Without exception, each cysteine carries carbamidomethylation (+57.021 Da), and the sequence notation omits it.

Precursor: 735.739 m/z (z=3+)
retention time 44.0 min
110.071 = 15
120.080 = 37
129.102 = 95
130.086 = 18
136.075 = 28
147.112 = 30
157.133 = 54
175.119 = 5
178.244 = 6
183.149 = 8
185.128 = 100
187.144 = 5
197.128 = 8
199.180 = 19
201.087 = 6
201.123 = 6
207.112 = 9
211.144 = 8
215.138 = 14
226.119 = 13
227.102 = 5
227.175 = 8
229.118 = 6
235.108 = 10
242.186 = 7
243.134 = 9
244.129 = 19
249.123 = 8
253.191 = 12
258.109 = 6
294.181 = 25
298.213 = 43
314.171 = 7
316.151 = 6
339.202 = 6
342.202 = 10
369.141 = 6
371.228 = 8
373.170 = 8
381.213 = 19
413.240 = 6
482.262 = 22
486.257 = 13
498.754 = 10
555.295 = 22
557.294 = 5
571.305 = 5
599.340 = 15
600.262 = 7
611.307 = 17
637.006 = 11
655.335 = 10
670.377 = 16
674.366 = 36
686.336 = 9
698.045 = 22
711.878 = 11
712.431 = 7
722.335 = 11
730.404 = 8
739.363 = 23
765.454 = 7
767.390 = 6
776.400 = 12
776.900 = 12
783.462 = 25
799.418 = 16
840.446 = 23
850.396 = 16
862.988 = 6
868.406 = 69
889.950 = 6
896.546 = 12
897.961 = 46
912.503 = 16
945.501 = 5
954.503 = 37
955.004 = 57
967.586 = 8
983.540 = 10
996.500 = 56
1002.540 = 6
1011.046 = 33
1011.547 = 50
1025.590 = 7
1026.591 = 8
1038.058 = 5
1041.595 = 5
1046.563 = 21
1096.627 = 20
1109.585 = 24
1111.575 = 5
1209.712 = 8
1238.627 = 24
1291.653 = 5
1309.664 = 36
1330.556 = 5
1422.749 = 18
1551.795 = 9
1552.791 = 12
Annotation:
- y(1) +K, 147.112
- y(2) +F, 294.181
- y(3) +S, 381.213
- y(4) +T, 482.262
- y(5) +E, 611.307
- y(6) +Q, 739.363
- y(7) +E, 868.406
- y(8) +K, 996.500
- y(8)^2, 498.754
- y(9) +L, 1109.585
- y(9)^2, 555.295
- y(10) +E, 1238.627
- y(11) +A, 1309.664
- y(11)^2, 655.335
- y(12) +I, 1422.749
- y(12)^2, 711.878
- y(13) +E, 1551.795
- y(13)^2, 776.400
- y(14)^2 +K, 840.446
- y(15)^2 +D, 897.961
- y(16)^2 +L, 954.503
- y(17)^2 +L, 1011.046
- y(17)^3, 674.366
- y(18)^2 +A, 1046.563
- y(18)^3, 698.045
- b(2) +IA, 185.128
- b(3) +L, 298.213
- b(7), 783.462
- b(8) +I, 896.546
- b(9) +A, 967.586
- b(10) +E, 1096.627
- b(11) +L, 1209.712
- y(1)-H2O, 129.102
- y(1)-NH3, 130.086
- y(6)-NH3, 722.335
- y(7)-H2O, 850.396
- y(11)-H2O, 1291.653
- y(13)-H2O^2, 767.390
- y(16)-H2O^2, 945.501
- y(17)-NH3^2, 1002.540
- y(18)-NH3^2, 1038.058
- b(7)-H2O, 765.454
- a(2), 157.133
- int(LL-CO), 199.180
- int(AE), 201.087
- int(LD-CO), 201.123
- int(SF-CO), 207.112
- int(EI-CO), 215.138
- int(LL), 227.175
- int(LD), 229.118
- int(SF), 235.108
- int(LK), 242.186
- int(EI), 243.134
- int(DK), 244.129
- int(EQ), 258.109
- int(EIA), 314.171
- int(LLD), 342.202
- int(KEI), 371.228
- int(DKE), 373.170
- int(ALLD), 413.240
- int(LDKE), 486.257
- F immonium, 120.080
- y(13)^2+i, 776.900
- y(16)^2+i, 955.004
- y(17)^2+i, 1011.547
- y(13)+i, 1552.791
Rank 1: IALLDKEIAELKEQETSFK
Confidence in the match: 0.99
Mods: none | Elemental formula: C99H165N23O33 | Theoretical neutral mass: 2204.1940 Da | Share of listed intensity explained: 83% | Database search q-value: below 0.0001 | From protein: Chaperone protein ClpB (clpB, A0A2G9IGD8) | Position in protein: 436-454 | Protein's organism: Prevotella intermedia | Residues whose order the peaks leave open: none

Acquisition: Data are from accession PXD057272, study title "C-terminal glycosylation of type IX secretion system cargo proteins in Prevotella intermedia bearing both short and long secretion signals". organism=Prevotella intermedia ATCC 25611 = DSM 20706. Sample conditions: strain: ATCC 25611; medium: brain-heart infusion and tryptic soy broth with hemin, vitamin K and cysteine; time: 24 h growth. For digestion, trypsin was used. The experiment used Orbitrap Fusion Lumos as its mass spectrometer.